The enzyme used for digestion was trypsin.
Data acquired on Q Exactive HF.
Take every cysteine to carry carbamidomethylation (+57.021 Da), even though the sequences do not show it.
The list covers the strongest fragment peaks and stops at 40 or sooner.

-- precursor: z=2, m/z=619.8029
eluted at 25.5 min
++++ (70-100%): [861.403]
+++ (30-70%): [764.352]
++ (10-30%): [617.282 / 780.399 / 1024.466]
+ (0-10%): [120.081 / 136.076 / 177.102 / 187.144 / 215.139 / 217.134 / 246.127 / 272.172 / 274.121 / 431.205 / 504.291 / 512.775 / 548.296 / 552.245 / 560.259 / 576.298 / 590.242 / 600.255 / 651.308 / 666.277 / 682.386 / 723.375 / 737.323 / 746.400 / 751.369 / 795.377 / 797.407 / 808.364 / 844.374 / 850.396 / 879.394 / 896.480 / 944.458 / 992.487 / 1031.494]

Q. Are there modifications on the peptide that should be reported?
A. No modification to report.

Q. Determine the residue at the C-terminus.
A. R = arginine.

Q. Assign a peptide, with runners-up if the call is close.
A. {"TLYPFGQCPR": "99%"}

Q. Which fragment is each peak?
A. 861.403 (y7); 764.352 (y6); 617.282 (y5); 1024.466 (y8); 431.205 (y7++); 187.144 (a2); 844.374 (y7-NH3); 215.139 (b2); 136.076 (Y immonium); 590.242 (internal PFGQC); 560.259 (y4); 272.172 (y2); 120.081 (F immonium); 600.255 (y5-NH3)

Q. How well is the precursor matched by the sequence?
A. Taking 619.8030 as the calculated m/z, the error equals -0.1 ppm.

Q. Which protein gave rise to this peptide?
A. glutathione transferase (PPAR00522_LOCUS13798, A0A7S0V6R1, Polytomella parva), residues 44 to 53.